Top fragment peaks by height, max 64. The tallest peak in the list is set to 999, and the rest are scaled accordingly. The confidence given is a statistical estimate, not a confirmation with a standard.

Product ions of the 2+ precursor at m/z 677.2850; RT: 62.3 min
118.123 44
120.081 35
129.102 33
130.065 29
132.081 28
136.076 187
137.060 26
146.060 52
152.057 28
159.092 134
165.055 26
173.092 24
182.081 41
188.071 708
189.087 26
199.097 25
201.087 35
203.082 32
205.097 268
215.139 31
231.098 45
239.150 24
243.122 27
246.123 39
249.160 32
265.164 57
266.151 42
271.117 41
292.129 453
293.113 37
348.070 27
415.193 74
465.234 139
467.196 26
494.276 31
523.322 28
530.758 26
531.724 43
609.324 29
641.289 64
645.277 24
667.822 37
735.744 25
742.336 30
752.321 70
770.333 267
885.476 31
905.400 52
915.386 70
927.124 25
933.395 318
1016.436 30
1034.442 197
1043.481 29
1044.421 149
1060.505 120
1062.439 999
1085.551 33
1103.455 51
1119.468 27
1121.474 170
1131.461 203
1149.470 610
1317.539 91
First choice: EERPEEYESW (near certain)
Chemical formula: C59H80N14O23; Backbone bonds with an ion: 6 of 9; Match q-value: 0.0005; From protein: Elongin-A (ELOA, Q14241); Position in protein: 617-626; Taxon: Homo sapiens; Measured neutral mass: 1352.555 Da
Ions assigned: 1062.439 (b8), 1149.470 (b9), 292.129 (y2), 933.395 (b7), 205.097 (y1), 770.333 (b6), 1131.461 (b9-18), 1034.442 (a8), 136.076 (immonium Y), 1121.474 (a9), 1044.421 (b8-18), 159.092 (immonium W), 415.193 (b3), 915.386 (b7-18), 752.321 (b6-18), 641.289 (b5), 905.400 (a7), 231.098 (a2), 531.724 (b8^2), 293.113 (internal EY), 742.336 (a6), 467.196 (b7^2)

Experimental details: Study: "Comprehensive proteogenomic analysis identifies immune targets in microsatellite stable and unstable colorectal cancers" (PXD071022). Source species: Homo sapiens. Measurement was carried out with no protease digestion. Mass spectrometer: Orbitrap Ascend.